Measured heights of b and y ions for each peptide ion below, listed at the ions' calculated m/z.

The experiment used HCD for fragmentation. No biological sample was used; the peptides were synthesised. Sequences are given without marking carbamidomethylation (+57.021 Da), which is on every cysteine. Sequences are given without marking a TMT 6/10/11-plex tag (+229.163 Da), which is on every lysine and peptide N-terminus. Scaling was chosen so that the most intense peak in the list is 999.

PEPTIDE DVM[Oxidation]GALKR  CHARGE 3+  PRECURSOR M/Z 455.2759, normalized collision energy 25
175.1190 999 y1
266.6920 80 y2++
323.2341 20 y3++
345.1971 500 b1
358.7527 50 y4++
387.2634 200 y5++
444.2656 210 b2
510.3153 699 y7++
591.3010 60 b3
595.3544 839 b7++
648.3224 370 b4
719.3596 200 b5

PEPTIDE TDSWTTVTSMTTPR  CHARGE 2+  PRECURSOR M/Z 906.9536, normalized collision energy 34
175.1190 77 y1
272.1717 230 y2
331.2179 154 b1
373.2194 77 y3
446.2448 999 b2
533.2769 307 b3
692.3396 77 y6
719.3562 154 b4
793.3873 154 y7
820.4039 230 b5
892.4557 154 y8
921.4515 154 b6
993.5034 154 y9
1020.5200 230 b7
1094.5510 230 y10
1121.5676 154 b8
1208.5996 77 b9
1280.6304 154 y11
1367.6624 538 y12
1482.6893 154 y13

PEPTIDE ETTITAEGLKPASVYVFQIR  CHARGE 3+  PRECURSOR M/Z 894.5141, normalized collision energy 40
175.1190 549 y1
288.2030 90 y2
359.2128 460 b1
416.2616 60 y3
460.2605 260 b2
561.3082 589 b3
563.3300 140 y4
662.3984 100 y5
674.3922 390 b4
751.9451 470 b10++
768.9586 130 y11++
775.4399 340 b5
800.4716 30 b11++
825.4617 160 y6
835.9901 80 b12++
846.4770 210 b6
854.0114 140 y13++
879.5061 250 b13++
918.5327 80 y14++
924.5302 90 y7
929.0403 170 b14++
954.0512 30 y15++
975.5196 200 b7
1004.5751 60 y16++
1010.5720 170 b15++
1011.5622 150 y8
1032.5410 290 b8
1060.1062 60 b16++
1082.5994 130 y9
1111.6410 30 y18++
1145.6251 180 b9
1162.1648 40 y19++
1179.6521 999 y10
1254.2117 50 b19++
1536.9099 50 y11
1707.0155 20 y13

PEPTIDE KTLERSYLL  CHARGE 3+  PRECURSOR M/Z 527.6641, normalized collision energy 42
132.1019 439 y1
245.1860 341 y2
294.2177 244 b1++
344.7415 268 b2++
401.2836 560 b3++
465.8049 999 b4++
543.8554 122 b5++
587.3714 73 b6++
651.3824 487 y5
668.9031 195 b7++
780.4250 171 y6
893.5091 97 y7
930.6024 49 b4
994.5568 341 y8

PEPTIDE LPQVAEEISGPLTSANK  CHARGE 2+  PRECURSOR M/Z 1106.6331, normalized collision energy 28
343.2543 999 b1
376.2757 140 y1
440.3070 20 b2
490.3187 110 y2
561.3558 110 y3
568.3656 130 b3
648.3878 190 y4
667.4340 240 b4
738.4711 150 b5
749.4355 110 y5
867.5137 140 b6
935.5096 759 y16++
959.5723 260 y7
996.5563 220 b7
1016.5938 370 y8
1103.6259 470 y9
1109.6404 250 b8
1196.6724 160 b9
1216.7098 200 y10
1253.6938 90 b10
1345.7524 120 y11
1463.8307 40 b12
1474.7950 100 y12
1545.8322 130 y13
1564.8784 30 b13
1644.9006 30 y14
1722.9475 20 b15
1870.0120 160 y16

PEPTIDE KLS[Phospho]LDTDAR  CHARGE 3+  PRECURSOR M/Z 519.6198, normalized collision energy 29
175.1190 60 y1
246.1561 999 y2
294.2177 40 b1++
350.7597 40 b2++
434.2589 20 b3++
462.2307 60 y4
548.3144 80 b5++
577.2576 10 y5
656.3517 529 b7++
690.3417 40 y6
691.8703 20 b8++

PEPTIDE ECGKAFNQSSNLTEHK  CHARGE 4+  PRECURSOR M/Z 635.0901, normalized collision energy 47
257.1710 390 y2++
359.2128 160 b1
372.2161 20 y4++
376.2757 999 y1
467.2650 509 b4++
502.7836 729 b5++
513.3347 509 y2
519.2435 60 b2
576.3178 360 b6++
633.3393 500 b7++
642.3773 190 y3
697.3685 280 b8++
740.8846 90 b9++
743.4249 170 y4
784.4006 60 b10++
841.4221 110 b11++

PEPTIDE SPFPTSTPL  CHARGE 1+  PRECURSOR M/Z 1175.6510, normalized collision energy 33
229.1547 180 y2
317.2022 539 b1
330.2024 40 y3
414.2550 40 b2
561.3234 999 b3
615.3348 290 y6
658.3762 30 b4
759.4238 230 b5
762.4033 30 y7
846.4559 410 b6
859.4560 160 y8
947.5035 539 b7

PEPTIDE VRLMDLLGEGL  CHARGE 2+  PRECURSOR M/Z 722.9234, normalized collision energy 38
132.1019 130 y1
189.1234 280 y2
318.1660 20 y3
329.2386 40 b1
375.1874 30 y4
422.7492 999 b5++
479.2913 260 b6++
485.3397 20 b2
488.2715 10 y5
535.8333 240 b7++
564.3441 350 b8++
628.8654 490 b9++
657.3761 230 b10++
729.4643 30 b4
844.4912 320 b5
957.5753 150 b6
1070.6593 90 b7
1116.6082 10 y10
1127.6808 90 b8
1256.7234 50 b9
1313.7449 20 b10

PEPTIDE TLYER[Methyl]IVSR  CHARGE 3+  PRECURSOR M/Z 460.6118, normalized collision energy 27
175.1190 430 y1
237.6554 100 y4++
262.1510 110 y2
322.7137 999 y5++
331.2179 120 b1
361.2194 400 y3
444.3019 270 b2
453.7660 619 b5++
474.3035 599 y4
510.3080 190 b6++
525.3087 140 y8++
559.8422 490 b7++
603.3582 809 b8++
607.3653 200 b3
736.4079 420 b4

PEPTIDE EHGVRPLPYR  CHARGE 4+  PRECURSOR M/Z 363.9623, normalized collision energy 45
175.1190 999 y1
218.1212 20 y3++
248.6395 460 b2++
270.1591 30 b5+++
277.1502 180 b3++
338.1823 280 y2
359.2128 879 b1
404.7350 60 b5++
435.2350 470 y3
479.2851 30 y8++
496.2717 80 b2
548.3191 70 y4
553.2932 240 b3
645.3719 250 y5
652.3616 50 b4

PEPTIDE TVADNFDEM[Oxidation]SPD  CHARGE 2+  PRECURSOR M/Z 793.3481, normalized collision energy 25
231.0975 999 y2
318.1296 310 y3
430.2863 30 b2
465.1650 30 y4
501.3234 40 b3
616.3503 80 b4
730.3933 80 b5
877.4617 170 b6
992.4886 180 b7
1121.5312 190 b8
1268.5667 200 b9
1355.5986 420 b10

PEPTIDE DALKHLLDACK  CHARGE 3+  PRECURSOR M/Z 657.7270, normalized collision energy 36
345.1971 240 b1
376.2757 470 y1
416.2343 210 b2
443.7917 340 b4++
512.3212 999 b5++
529.3184 150 b3
536.3064 180 y2
543.3024 90 y7++
568.8632 649 b6++
607.3435 859 y3
682.9188 729 b8++
718.4373 120 b9++
721.9313 100 y8++
722.3704 450 y4
778.4734 80 y9++
798.4526 100 b10++
813.9919 230 y10++
835.4545 609 y5
886.5762 90 b4
948.5386 310 y6
1085.5975 200 y7
1364.8302 50 b8